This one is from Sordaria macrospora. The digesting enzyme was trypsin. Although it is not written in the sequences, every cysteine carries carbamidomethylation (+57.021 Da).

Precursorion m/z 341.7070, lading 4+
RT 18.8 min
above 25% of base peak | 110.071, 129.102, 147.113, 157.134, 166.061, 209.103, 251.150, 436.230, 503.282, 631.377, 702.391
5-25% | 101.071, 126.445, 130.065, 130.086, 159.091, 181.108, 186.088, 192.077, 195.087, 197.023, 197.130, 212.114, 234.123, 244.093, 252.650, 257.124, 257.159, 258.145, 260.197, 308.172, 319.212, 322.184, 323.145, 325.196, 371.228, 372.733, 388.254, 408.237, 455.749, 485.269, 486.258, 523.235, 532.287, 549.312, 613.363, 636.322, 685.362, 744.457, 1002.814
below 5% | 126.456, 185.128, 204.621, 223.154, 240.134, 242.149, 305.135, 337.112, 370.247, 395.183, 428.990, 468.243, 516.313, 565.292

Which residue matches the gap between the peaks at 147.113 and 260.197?
The gap comes to 113.084. The residue that fits is leucine or isoleucine (L/I), residue mass 113.084.

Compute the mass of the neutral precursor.
1362.799 Da, calculated as (m/z − 1.00728) × 4.

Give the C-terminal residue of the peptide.
Lysine (K)

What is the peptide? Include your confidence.
IHGQLALKDQLK - 99%

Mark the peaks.
129.102	y1-H2O
631.377	y5
503.282	y4
157.134	internal LA-CO
251.150	b2
436.230	b4
147.113	y1
110.071	imm. H
308.172	b3
549.312	b5
130.086	y1-NH3
371.228	y3-NH3
388.254	y3
244.093	internal DQ
323.145	internal HGQ
372.733	y6 2+
260.197	y2
532.287	b5-NH3
101.071	imm. Q
613.363	y5-H2O
744.457	y6
186.088	internal GQ
485.269	y4-H2O
195.087	internal HG
408.237	a4
486.258	y4-NH3
242.149	internal QL
370.247	y3-H2O
223.154	a2
185.128	internal LA

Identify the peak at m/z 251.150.
That peak, m/z 251.150, is b2: the first 2 residues (IH), charge 1+.

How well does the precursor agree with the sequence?
Using the theoretical m/z of 341.7069, one obtains an error of +0.4 ppm.

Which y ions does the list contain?
y1, y2, y3, y4, y5 and y6.

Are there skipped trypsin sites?
Yes, 1; the enzyme did not cut after K8.